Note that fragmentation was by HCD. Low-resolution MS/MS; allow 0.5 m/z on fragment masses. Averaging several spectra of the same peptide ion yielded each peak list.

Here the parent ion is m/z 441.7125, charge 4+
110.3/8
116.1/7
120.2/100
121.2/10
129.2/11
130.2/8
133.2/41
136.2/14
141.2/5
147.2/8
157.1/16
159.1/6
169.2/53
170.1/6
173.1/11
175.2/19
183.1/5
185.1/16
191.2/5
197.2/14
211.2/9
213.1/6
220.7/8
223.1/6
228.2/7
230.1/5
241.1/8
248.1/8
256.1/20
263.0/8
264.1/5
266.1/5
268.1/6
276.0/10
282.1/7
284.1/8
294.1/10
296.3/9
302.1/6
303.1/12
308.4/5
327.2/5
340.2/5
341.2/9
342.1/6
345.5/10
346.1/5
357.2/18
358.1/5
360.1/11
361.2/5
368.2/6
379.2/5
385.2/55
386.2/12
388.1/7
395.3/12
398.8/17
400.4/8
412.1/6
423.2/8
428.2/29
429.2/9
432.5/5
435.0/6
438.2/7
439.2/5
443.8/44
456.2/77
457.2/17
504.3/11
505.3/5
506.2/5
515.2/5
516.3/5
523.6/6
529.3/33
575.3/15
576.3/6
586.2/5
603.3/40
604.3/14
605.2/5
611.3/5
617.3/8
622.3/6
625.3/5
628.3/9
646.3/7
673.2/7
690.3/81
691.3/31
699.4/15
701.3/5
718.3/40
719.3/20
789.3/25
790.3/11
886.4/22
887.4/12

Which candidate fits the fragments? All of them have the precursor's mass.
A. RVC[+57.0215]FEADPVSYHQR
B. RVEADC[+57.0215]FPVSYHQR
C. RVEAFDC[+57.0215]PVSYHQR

C

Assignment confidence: confident
Peak identities:
y1	175.2
y2	303.1
y3 2+	220.7
y5	690.3
y6	789.3
y6 2+	395.3
y7	886.4
y7 2+	443.8
b2	256.1
b3	385.2
b4	456.2
b6	718.3
y1-H2O	157.1
y3-NH3	423.2
y5-NH3	673.2
b3-NH3	368.2
b4-H2O	438.2
b6-NH3	701.3
a2	228.2
a3	357.2
a4	428.2
a5	575.3
y4 or b5	603.3
imm. F	120.2
imm. Y	136.2
b3 13C	386.2
b4 13C	457.2
y5 13C	691.3
b6 13C	719.3
y6 13C	790.3
y7 13C	887.4